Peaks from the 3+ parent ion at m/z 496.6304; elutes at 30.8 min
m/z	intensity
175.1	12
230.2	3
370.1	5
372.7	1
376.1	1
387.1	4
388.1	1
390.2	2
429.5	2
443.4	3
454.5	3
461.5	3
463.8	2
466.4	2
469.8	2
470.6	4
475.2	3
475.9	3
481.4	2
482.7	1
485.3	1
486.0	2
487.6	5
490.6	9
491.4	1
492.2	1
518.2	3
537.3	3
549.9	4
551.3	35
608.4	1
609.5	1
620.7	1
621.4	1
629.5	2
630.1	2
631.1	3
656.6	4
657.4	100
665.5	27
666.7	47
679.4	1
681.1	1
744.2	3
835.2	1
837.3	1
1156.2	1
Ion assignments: 175.1 y1, 387.1 y3, 549.9 y7(2+), 390.2 b1, 518.2 b2, 631.1 b3, 551.3 b5(2+), 657.4 b7(2+), 370.1 y3-NH3, 490.6 precursor-H2O(3+), 388.1 y3 iso1
Top candidate: [+229.1629]-C[+57.0215]QLIK[+229.1629]PDR
Estimated probability: 0.99
Mods: a TMT 6/10/11-plex tag on the N-terminus, carbamidomethylation on C1 and a TMT 6/10/11-plex tag on K5 | Intensity explained: 55% | Bonds covered: 5 of 7 | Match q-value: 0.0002

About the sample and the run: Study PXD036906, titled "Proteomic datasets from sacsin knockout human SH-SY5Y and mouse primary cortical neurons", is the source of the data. Sampled organism(s): Mus musculus. Cleavage enzyme: trypsin. The peptide ions were fragmented by CID. The fragment scans are low resolution (about ±0.5 m/z).